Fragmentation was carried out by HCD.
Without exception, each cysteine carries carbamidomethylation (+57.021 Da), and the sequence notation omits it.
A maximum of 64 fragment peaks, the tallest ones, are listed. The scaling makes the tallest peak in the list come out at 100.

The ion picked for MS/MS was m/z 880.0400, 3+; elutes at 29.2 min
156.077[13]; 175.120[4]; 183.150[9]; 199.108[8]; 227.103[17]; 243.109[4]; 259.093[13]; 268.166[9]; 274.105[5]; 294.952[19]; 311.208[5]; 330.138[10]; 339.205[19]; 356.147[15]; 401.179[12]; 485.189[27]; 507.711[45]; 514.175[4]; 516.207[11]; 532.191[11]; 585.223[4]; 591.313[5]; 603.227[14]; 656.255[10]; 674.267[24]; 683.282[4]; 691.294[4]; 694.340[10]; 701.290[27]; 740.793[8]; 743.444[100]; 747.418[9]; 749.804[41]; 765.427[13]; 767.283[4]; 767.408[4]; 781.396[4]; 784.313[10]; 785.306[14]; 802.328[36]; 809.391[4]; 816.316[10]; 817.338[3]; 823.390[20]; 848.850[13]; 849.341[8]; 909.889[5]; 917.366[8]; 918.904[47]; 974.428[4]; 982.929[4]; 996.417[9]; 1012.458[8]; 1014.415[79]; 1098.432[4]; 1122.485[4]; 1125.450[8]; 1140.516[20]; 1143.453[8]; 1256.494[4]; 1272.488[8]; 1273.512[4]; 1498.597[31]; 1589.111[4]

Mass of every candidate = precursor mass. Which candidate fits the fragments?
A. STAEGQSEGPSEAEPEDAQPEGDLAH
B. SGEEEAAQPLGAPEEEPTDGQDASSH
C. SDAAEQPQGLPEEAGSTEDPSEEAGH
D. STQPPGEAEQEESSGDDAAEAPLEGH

(B)
Matched ions (b and y): 1 for A, 24 for B, 2 for C and 2 for D.

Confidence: very strong
Annotation: 156.077 [y1] | 199.108 [internal PT] | 227.103 [internal PE] | 243.109 [y2] | 259.093 [internal EE] | 268.166 [internal PLG] | 274.105 [b3] | 330.138 [y3] | 339.205 [internal QPL] | 356.147 [internal PEE] | 401.179 [y4] | 485.189 [internal PEEE] | 507.711 [y10++] | 514.175 [b5-H2O] | 516.207 [y5] | 532.191 [b5] | 585.223 [b6-H2O] | 603.227 [b6] | 656.255 [b7-H2O] | 674.267 [b7] | 683.282 [y7-H2O] | 701.290 [y7] | 740.793 [y14-H2O++] | 749.804 [y14++] | 784.313 [b8-H2O] | 785.306 [y15++] | 802.328 [b8] | 816.316 [y8] | 909.889 [y18-H2O++] | 917.366 [y9] | 918.904 [y18++] | 974.428 [y19-NH3++] | 982.929 [y19++] | 996.417 [y10-H2O] | 1012.458 [b10] | 1014.415 [y10] | 1125.450 [y11-H2O] | 1140.516 [b12] | 1143.453 [y11] | 1272.488 [y12] | 1498.597 [y14]